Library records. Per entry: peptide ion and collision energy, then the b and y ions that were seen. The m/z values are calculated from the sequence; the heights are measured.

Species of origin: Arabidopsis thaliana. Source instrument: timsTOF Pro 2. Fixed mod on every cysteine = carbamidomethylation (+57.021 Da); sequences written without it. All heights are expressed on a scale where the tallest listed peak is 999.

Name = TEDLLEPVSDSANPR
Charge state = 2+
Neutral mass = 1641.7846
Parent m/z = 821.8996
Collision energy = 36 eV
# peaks
    346.124,484 (b3)
    459.209,554 (b4)
    544.284,770 (y5)
    572.293,528 (b5)
    659.311,815 (y6)
    701.335,636 (b6)
    746.343,585 (y7)
    845.411,305 (y8)
    897.456,401 (b8)
    942.464,872 (y9)
    1071.506,999 (y10)
    1184.591,433 (y11)
    1371.627,229 (b13)
//

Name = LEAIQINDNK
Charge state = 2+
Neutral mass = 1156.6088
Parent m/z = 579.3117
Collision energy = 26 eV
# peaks
    243.134,326 (b2)
    314.171,391 (b3)
    376.183,258 (y3)
    427.255,279 (b4)
    490.226,433 (y4)
    555.314,143 (b5)
    603.310,709 (y5)
    668.398,185 (b6)
    731.368,999 (y6)
    844.452,295 (y7)
    897.468,261 (b8)
    915.489,378 (y8)
    1044.532,123 (y9)
//

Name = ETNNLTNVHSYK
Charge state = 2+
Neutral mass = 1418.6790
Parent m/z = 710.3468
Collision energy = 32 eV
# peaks
    310.176,355 (y2)
    345.140,584 (b3)
    397.208,319 (y3)
    459.183,421 (b4)
    534.267,999 (y4)
    747.378,313 (y6)
    848.426,319 (y7)
    1023.485,481 (b9)
    1075.553,457 (y9)
//

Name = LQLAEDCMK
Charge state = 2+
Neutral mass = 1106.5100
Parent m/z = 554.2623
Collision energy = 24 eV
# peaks
    355.234,416 (b3)
    553.211,482 (y4)
    555.314,705 (b5)
    682.253,507 (y5)
    753.291,522 (y6)
    866.375,999 (y7)
//

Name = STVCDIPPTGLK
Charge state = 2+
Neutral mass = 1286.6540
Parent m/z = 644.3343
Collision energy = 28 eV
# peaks
    288.155,999 (b3)
    448.186,329 (b4)
    515.319,284 (y5)
    612.372,284 (y6)
    725.456,625 (y7)
    840.483,857 (y8)
    1000.513,586 (y9)
//

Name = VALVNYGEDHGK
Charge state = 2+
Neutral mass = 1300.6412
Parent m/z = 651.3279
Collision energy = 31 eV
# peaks
    284.197,481 (b3)
    341.193,999 (y3)
    497.308,649 (b5)
    585.263,599 (y5)
    642.284,412 (y6)
    660.372,381 (b6)
    805.348,331 (y7)
    919.390,287 (y8)
    1018.459,905 (y9)
    1131.543,512 (y10)
//

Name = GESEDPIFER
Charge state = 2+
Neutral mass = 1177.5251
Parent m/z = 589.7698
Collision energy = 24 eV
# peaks
    274.103,292 (b3)
    451.230,394 (y3)
    518.173,745 (b5)
    564.314,351 (y4)
    661.367,999 (y5)
    776.394,632 (y6)
    905.436,330 (y7)
    992.468,248 (y8)
//

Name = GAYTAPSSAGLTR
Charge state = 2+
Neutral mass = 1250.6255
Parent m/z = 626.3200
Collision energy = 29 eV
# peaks
    393.177,385 (b4)
    604.341,385 (y6)
    735.331,340 (b8)
    788.426,999 (y8)
    859.463,314 (y9)
    960.511,195 (y10)
    976.473,44 (b11)
//

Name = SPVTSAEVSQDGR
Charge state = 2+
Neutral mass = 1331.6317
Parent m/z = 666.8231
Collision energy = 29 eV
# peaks
    284.160,647 (b3)
    385.208,221 (b4)
    475.226,526 (y4)
    543.277,547 (b6)
    562.258,615 (y5)
    661.326,347 (y6)
    672.320,305 (b7)
    771.388,279 (b8)
    790.369,999 (y7)
    858.420,315 (b9)
    861.406,273 (y8)
    948.438,358 (y9)
    1049.486,415 (y10)
    1148.554,268 (y11)
//

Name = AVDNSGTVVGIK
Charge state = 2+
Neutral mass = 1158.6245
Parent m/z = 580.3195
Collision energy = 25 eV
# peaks
    317.218,479 (y3)
    416.287,526 (y4)
    487.215,797 (b5)
    673.424,257 (y7)
    760.456,999 (y8)
    874.499,688 (y9)
    900.442,635 (b10)
    989.526,520 (y10)
//

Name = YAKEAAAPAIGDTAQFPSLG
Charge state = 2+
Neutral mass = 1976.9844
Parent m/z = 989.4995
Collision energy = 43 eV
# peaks
    373.208,866 (y4)
    520.277,389 (y5)
    563.282,999 (b5)
    634.320,628 (b6)
    705.357,663 (b7)
    873.446,769 (b9)
    1043.552,663 (b11)
    1273.642,583 (y13)
    1605.791,486 (b16)
//

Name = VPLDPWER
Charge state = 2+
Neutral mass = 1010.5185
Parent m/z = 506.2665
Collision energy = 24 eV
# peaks
    425.239,250 (b4)
    587.294,999 (y4)
    702.321,568 (y5)
    815.405,764 (y6)
    912.457,954 (y7)
//

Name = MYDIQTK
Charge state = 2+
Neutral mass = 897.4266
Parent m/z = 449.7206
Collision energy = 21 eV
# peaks
    248.160,809 (y2)
    295.111,999 (b2)
    376.219,929 (y3)
    489.303,708 (y4)
    604.330,980 (y5)
    767.393,759 (y6)
//